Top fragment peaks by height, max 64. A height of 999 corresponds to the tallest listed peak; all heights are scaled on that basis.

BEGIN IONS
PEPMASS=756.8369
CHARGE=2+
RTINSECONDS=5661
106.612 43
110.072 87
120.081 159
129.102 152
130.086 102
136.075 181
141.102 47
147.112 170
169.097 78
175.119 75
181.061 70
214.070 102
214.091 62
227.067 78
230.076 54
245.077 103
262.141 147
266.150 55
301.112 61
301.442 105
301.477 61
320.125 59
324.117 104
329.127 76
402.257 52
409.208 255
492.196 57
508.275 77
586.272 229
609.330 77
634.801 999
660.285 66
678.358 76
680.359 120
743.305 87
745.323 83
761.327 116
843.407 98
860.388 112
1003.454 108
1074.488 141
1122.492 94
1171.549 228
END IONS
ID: EDPPAC[Carbamidomethyl]YATVFDK
Estimated confidence: 99%
Elemental formula: C67H97N15O23S
Calculated monoisotopic mass: 1511.6602 Da
Explained intensity: 69%
Backbone bonds with an ion: 10 of 12
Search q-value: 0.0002
Neutral mass: 1511.659 Da
Order taken from the database: E1-D2, C6-Y7
Fragment matches: 147.112 = y1 | 262.141 = y2 | 409.208 = y3 | 508.275 = y4 | 609.330 = y5 | 680.359 = y6 | 1003.454 = y8 | 1074.488 = y9 | 1171.549 = y10 | 586.272 = y10 2+ | 634.801 = y11 2+ | 245.077 = b2 | 129.102 = y1-H2O | 130.086 = y1-NH3 | 227.067 = b2-H2O | 324.117 = b3-H2O | 141.102 = int PA-CO | 169.097 = int PA | 266.150 = int PPA | 329.127 = int PAC[Carbamidomethyl] | 120.081 = Imm-F | 136.075 = Imm-Y

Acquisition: The sample originates from Sus scrofa domesticus. Proteolysis: trypsin. Fragmentation: HCD; instrument: Q Exactive HF.